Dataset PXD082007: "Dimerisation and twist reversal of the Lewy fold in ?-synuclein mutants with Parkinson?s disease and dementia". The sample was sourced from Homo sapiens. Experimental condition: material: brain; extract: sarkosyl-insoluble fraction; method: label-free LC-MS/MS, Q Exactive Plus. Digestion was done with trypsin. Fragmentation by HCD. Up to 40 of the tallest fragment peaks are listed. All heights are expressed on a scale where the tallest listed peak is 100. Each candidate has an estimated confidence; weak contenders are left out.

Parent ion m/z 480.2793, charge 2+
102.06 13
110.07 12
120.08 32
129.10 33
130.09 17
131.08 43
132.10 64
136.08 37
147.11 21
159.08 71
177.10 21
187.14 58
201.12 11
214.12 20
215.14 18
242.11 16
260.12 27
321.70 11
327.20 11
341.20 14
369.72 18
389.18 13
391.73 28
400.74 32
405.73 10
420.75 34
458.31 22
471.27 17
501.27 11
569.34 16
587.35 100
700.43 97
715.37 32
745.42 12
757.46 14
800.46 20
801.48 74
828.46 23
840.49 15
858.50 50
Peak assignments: 147.11 [y(1) +K], 587.35 [y(5)], 700.43 [y(6) +L], 801.48 [y(7) +T], 858.50 [y(8) +G], 159.08 [b(2) +TG], 260.12 [b(3) +T], 501.27 [b(5) +LQ], 129.10 [y(1)-H2O], 130.09 [y(1)-NH3], 201.12 [y(2)-NH3], 840.49 [y(8)-H2O], 420.75 [y(8)-H2O²⁺], 242.11 [b(3)-H2O], 131.08 [a(2)], 471.27 [parent-H2O²⁺], 187.14 [TL-CO internal], 215.14 [TL internal]
Candidate: TGTLQQLAK (confidence 99%)
Molecular formula: C41H74N12O14
Explained intensity: 60%
Bond coverage: 6 of 8
Protein: C-type lectin domain family 1 member B (CLEC1B, Q9P126)
Location: 70-78
Organism: Homo sapiens
Measured neutral mass: 958.544 Da
Order taken from the database: Q6-A8